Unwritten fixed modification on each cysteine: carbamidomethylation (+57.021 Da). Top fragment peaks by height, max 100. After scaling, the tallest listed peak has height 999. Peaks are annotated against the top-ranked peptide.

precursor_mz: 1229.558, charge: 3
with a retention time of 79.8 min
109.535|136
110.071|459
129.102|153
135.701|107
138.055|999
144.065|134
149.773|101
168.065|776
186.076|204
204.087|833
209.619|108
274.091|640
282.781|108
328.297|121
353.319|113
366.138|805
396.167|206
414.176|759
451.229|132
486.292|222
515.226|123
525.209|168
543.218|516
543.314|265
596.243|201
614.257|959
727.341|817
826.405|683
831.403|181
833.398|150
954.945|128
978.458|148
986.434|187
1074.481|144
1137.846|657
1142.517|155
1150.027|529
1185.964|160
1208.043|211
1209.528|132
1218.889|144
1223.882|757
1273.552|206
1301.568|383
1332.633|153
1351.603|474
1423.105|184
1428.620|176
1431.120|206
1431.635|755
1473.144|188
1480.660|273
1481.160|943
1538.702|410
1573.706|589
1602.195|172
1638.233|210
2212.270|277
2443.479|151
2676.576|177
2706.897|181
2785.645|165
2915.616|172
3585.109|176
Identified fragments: 486.29 y4 | 543.31 y5 | 831.40 y7 | 1074.48 y9 | 1150.03 y19++ | 1301.57 y22++ | 1431.12 y24++ | 1480.66 y25++ | 414.18 b3 | 543.22 b4 | 614.26 b5 | 727.34 b6 | 826.41 b7 | 986.43 b8 | 1142.52 b10 | 1273.55 b11 | 1428.62 b24++ | 129.10 y1-H2O | 396.17 b3-H2O | 525.21 b4-H2O | 596.24 b5-H2O | 515.23 a4 | 1223.88 prec-NH3+++ | 451.23 HEAI internal | 110.07 immonium H
Hits:
1) EFHEAIVCVGMDKSEIMYTDEKQDQCGPLEK: good
PTMs: only the fixed ones | Calculated monoisotopic mass: 3685.6409 Da | Matched intensity: 42% | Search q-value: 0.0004 | Protein's organism: Equus caballus | Order not shown by the fragments: E1-H3, K13-K22, Q23-D24, Q25-C26, P28-K31

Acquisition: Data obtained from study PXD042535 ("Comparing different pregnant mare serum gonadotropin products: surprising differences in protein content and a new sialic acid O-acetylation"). Sampled organism(s): Equus caballus. The study compares the protein composition and the site-specific N-glycosylation of four commercial pregnant mare serum gonadotropin (equine chorionic gonadotropin) products by proteomics. Each product is one run, analysed for protein identification and glycopeptides. Conditions of this sample: material: pregnant mare serum gonadotropin product; product: company D. The digesting enzyme was trypsin. These spectra were measured on Q Exactive.